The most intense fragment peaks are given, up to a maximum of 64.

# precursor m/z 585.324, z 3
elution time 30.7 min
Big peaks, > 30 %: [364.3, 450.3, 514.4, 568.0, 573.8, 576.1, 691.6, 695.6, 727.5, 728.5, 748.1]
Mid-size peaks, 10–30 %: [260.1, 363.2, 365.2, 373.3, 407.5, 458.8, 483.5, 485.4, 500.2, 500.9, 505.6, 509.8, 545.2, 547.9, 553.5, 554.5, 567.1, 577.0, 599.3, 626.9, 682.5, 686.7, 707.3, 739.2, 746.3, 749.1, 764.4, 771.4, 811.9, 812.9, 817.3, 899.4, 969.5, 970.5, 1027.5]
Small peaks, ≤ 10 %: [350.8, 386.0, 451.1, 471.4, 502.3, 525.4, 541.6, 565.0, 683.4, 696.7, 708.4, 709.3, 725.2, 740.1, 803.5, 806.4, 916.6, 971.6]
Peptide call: GAVHPHTAQQPQELKI, probability 99%
PTMs: none; Bonds covered: 10 of 15; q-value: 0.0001; Observed mass: 1752.950 Da
Fragment ions:
260.1 → y2 +KI
373.3 → y3 +L
502.3 → y4 +E
727.5 → y6 +PQ
364.3 → y6(2+)
695.6 → y12(2+)
599.3 → b6
350.8 → b7(2+) +T
771.4 → b8 +A
899.4 → b9 +Q
450.3 → b9(2+)
1027.5 → b10 +Q
514.4 → b10(2+)
626.9 → b12(2+) +PQ
691.6 → b13(2+) +E
748.1 → b14(2+) +L
811.9 → b15(2+) +K
728.5 → y6 iso1

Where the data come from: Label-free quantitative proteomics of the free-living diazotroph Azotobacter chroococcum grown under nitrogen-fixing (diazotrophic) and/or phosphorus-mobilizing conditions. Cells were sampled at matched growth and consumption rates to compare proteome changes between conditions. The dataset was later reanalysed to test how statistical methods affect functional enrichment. The sample: organism: Azotobacter chroococcum; strain: NCIMB 8003; material: cells. Digestion was done with trypsin. For these measurements the instrument was Orbitrap Fusion and fragmentation was done by CID. Fragment m/z values are accurate only to about 0.5.